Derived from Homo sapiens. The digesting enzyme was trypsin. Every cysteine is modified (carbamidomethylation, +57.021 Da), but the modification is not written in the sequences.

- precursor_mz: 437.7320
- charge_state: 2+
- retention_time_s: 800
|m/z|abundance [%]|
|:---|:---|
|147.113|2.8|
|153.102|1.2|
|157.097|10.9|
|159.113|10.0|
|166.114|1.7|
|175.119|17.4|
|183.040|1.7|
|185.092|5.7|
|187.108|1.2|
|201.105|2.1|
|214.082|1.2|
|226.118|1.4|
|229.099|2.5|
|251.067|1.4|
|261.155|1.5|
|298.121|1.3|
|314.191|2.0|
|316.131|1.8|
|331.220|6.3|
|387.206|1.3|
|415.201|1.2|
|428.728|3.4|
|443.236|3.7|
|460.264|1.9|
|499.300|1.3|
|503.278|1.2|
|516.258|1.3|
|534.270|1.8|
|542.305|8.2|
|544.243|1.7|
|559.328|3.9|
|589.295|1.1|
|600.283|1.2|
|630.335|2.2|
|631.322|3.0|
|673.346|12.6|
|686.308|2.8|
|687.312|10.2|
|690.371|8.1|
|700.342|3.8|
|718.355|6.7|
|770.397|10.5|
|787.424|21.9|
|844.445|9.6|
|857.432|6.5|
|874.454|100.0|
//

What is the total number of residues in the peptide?
7 residues.

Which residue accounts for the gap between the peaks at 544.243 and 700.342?
Between the peaks lies a gap of 156.099, matching arginine (R), for which the residue mass is 156.101.

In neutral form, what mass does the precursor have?
(m/z − 1.00728) × 2 = 873.449 Da.

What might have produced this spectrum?
SPMVERR 99%

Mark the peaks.
175.119  y1
331.220  y2
460.264  y3
559.328  y4
690.371  y5
787.424  y6
185.092  b2
316.131  b3
415.201  b4
544.243  b5
700.342  b6
314.191  y2-NH3
443.236  y3-NH3
542.305  y4-NH3
673.346  y5-NH3
770.397  y6-NH3
298.121  b3-H2O
157.097  a2
387.206  a4
428.728  parent-H2O^2
874.454  parent
201.105  int(PM-CO)
229.099  int(PM)
516.258  int(MVER)

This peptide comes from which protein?
Synaptopodin (SYNPO, Q8N3V7), residues 536 to 542.

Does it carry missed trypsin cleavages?
The enzyme failed to cut after R6, giving a count of 1.

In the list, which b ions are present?
b2, b3, b4, b5 and b6.

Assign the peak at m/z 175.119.
Ion y1 is the peak at m/z 175.119: the last residue (R), charge 1+.